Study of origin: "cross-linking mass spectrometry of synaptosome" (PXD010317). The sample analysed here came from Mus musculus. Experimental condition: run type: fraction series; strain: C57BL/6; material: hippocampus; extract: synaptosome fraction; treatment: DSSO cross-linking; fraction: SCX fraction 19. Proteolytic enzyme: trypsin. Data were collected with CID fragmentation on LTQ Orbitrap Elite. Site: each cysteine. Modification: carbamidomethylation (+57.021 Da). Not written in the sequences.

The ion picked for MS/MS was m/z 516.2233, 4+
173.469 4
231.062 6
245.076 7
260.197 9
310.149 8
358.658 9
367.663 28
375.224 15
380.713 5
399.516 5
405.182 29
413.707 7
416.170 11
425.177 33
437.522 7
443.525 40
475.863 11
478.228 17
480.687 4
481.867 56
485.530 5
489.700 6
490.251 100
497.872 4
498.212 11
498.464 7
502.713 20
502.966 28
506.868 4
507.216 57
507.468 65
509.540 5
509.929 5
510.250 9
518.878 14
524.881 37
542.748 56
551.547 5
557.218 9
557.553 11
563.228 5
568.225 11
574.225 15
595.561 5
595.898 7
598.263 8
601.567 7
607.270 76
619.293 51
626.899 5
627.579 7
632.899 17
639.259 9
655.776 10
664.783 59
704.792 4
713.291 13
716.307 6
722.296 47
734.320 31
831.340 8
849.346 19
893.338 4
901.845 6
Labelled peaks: internal DD at 231.062, internal DE at 245.076, y_2 at 260.197, y_5++ at 310.149, y_6-H2O++ at 358.658, y_6++ at 367.663, y_3 at 375.224, b_10+++ at 405.182, b_7++ at 413.707, y_7-H2O++ at 416.170, y_7++ at 425.177, b_11+++ at 443.525, b_8++ at 478.228, b_12+++ at 481.867, y_8++ at 489.700, y_4 at 490.251, y_16++++ at 498.464, b_13+++ at 524.881, b_9++ at 542.748, b_14+++ at 563.228, b_10-H2O++ at 598.263, b_15+++ at 601.567, b_10++ at 607.270, y_5 at 619.293, b_16+++ at 639.259, b_11-H2O++ at 655.776, b_11++ at 664.783, b_12-H2O++ at 713.291, y_6-H2O at 716.307, b_12++ at 722.296, y_6 at 734.320, y_7-H2O at 831.340, y_7 at 849.346, b_15-NH3++ at 893.338, b_15++ at 901.845
ID: ARKDEPEEEEDDEDDLK (firm)
Mods: none
Molecular formula: C82H128N22O40
Monoisotopic mass: 2060.8658 Da
Share of listed intensity explained: 70%
Backbone bonds with an ion: 11 of 16
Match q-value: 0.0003